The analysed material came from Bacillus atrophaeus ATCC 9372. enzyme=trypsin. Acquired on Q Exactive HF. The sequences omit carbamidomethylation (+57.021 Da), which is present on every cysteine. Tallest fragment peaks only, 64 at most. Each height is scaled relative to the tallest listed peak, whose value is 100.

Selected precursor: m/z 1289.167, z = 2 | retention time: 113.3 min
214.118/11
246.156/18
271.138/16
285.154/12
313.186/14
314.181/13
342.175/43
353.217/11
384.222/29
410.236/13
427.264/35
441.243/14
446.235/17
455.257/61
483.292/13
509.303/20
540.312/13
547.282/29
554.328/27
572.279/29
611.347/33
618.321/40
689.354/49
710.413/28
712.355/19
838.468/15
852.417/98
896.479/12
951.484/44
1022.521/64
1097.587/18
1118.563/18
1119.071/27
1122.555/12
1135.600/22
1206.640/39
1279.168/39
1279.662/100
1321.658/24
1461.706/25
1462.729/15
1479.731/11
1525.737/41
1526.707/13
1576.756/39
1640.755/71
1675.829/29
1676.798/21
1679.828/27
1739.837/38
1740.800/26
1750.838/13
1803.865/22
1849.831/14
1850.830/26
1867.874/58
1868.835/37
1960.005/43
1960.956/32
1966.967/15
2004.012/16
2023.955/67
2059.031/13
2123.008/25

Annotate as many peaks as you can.
214.118 -> b3; 246.156 -> y2; 271.138 -> internal-AAAG; 285.154 -> b4; 313.186 -> internal-AAGI; 314.181 -> a5; 342.175 -> b5; 384.222 -> internal-VGVQ; 427.264 -> a6; 446.235 -> y4; 455.257 -> b6; 547.282 -> y5; 554.328 -> b7; 611.347 -> b8; 618.321 -> y6; 689.354 -> y7; 710.413 -> b9; 838.468 -> b10; 852.417 -> y8; 951.484 -> y9; 1022.521 -> y10; 1118.563 -> y22^2; 1119.071 -> y22^2 13C; 1135.600 -> y11; 1206.640 -> y12; 1321.658 -> y13; 1525.737 -> y15; 1576.756 -> y16-CH4SO; 1640.755 -> y16; 1675.829 -> y17-CH4SO; 1739.837 -> y17; 1849.831 -> y18-H2O; 1850.830 -> y18-NH3; 1867.874 -> y18; 1960.005 -> b21; 1966.967 -> y19; 2023.955 -> y20; 2059.031 -> y21-CH4SO; 2123.008 -> y21

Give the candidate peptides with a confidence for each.
AAAAGIVGVQVDGM[Oxidation]DALAVYAATAEAR (90%)

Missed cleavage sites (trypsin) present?
Missed cleavages: none.

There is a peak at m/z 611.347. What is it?
The m/z 611.347 peak is b8, meaning the first 8 residues (AAAAGIVG), charge 1+.

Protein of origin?
Pyruvate dehydrogenase E1 component subunit alpha (BATR1942_05060, A0ABN3Z841), residues 226 to 252.

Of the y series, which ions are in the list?
y2, y4, y5, y6, y7, y8, y9, y10, y11, y12, y13, y15, y16, y17, y18, y19, y20, y21 and y22.